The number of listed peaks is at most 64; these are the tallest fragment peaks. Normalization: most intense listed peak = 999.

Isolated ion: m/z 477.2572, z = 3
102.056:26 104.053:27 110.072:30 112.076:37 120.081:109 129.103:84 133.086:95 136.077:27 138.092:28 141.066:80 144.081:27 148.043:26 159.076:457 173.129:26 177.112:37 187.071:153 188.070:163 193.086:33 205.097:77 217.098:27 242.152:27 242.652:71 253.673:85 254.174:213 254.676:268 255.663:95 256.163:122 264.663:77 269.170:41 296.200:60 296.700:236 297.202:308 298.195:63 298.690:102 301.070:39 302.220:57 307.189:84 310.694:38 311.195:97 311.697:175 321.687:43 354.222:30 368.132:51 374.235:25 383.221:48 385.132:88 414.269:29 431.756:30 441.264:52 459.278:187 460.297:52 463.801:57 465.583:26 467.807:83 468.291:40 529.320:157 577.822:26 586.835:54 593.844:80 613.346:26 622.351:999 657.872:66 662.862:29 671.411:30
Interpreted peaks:
671.411  y6
414.269  y7++ +R
463.801  y8++ +V
529.320  y9++ +M
593.844  y10++ +E
622.351  y11++ +G
657.872  y12++ +A
187.071  b2 +DA
613.346  y11-H2O++
159.076  a2
102.056  imm(E)
104.053  imm(M)
Best hit: DAGEMVRQARILA
P(correct): 0.99
PTMs: none; Formula: C59H104N20O19S; Precursor error: -0.7 ppm; Share of listed intensity explained: 34%; Bonds covered: 7 of 12; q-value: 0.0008; Taxon: Homo sapiens; Neutral mass: 1428.750 Da; Order not shown by the fragments: Q8-A13

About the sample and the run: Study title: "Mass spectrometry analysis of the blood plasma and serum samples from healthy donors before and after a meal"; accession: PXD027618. The sample was taken from Homo sapiens. Prep note: protease digestion skipped. Note that the instrument was Q Exactive HF.